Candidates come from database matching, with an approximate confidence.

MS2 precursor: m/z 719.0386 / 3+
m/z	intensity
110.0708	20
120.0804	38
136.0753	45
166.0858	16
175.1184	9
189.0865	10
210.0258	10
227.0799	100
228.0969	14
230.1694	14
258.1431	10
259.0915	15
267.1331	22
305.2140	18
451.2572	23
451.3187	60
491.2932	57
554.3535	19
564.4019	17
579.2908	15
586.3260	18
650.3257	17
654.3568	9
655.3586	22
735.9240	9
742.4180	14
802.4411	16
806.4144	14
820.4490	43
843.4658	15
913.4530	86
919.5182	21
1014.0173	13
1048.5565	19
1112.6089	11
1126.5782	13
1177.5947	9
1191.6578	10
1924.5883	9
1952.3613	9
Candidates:
1) [+304.2071]-WLDTVEEATGVAGALM[+31.9898]R | 0.85
Modified residues: a TMTpro tag on the N-terminus and dioxidation on M16; Formula: C87[13C]7H152N22[15N]2O31S; Calculated mass: 2154.0952 Da; Explained intensity: 27%; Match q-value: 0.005; Neutral mass: 2154.094 Da
Peak assignments: 491.2932 (b1); 820.4490 (b4); 919.5182 (b5); 1048.5565 (b6); 305.2140 (cleaved tag); 650.3257 (y6); 802.4411 (b4-H2O); 579.2908 (y5); 806.4144 (y8); 258.1431 (internal-TGV); 1177.5947 (b7); 175.1184 (y1)

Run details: Digestion protease: trypsin. What were the spectra measured on? Orbitrap Exploris 480. The peak lists were processed by MaxQuant, which moves fragments of known charge to their 1+ m/z.